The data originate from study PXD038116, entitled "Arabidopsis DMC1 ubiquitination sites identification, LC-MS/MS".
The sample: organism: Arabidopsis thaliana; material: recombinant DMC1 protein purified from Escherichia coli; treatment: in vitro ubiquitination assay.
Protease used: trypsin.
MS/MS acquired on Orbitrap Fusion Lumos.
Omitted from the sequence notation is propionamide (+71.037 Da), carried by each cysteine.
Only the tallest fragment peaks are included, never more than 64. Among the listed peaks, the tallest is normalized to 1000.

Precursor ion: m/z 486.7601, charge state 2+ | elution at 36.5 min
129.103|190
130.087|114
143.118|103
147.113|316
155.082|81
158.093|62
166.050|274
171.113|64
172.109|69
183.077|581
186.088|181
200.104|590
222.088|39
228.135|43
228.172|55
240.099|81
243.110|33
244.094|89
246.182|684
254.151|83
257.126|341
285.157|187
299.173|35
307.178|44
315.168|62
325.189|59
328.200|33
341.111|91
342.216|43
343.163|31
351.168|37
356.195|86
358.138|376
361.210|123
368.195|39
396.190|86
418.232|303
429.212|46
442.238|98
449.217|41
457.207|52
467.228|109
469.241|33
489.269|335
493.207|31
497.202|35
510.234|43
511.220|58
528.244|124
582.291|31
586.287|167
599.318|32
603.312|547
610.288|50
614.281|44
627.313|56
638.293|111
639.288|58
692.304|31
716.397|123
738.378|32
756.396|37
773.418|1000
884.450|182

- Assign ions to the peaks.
  y1-18 = 129.10; y1-17 = 130.09; internal GI-28 = 143.12; y1 = 147.11; internal QG-28 = 158.09; internal GI = 171.11; a2 = 172.11; b2-17 = 183.08; internal QG = 186.09; b2 = 200.10; internal IN = 228.14; y2-18 = 228.17; b3-17 = 240.10; internal NAG = 243.11; internal AGD = 244.09; y2 = 246.18; b3 = 257.13; internal GIN = 285.16; internal QGI = 299.17; internal AGDV = 343.16; internal GINA = 356.20; internal NAGD = 358.14; y3 = 361.21; y4 = 418.23; y9-18(2+) = 442.24; b5-17 = 467.23; y5 = 489.27; y6-17 = 586.29; y6 = 603.31; y7 = 716.40; y8-17 = 756.40; y8 = 773.42; y9-17 = 884.45

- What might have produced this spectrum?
  AQGINAGDVK, very strong, 99%

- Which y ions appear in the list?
  y1, y2, y3, y4, y5, y6, y7 and y8.

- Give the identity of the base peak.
  m/z 773.418 represents y8, namely the last 8 residues (GINAGDVK), charge 1+.

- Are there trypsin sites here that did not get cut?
  Zero.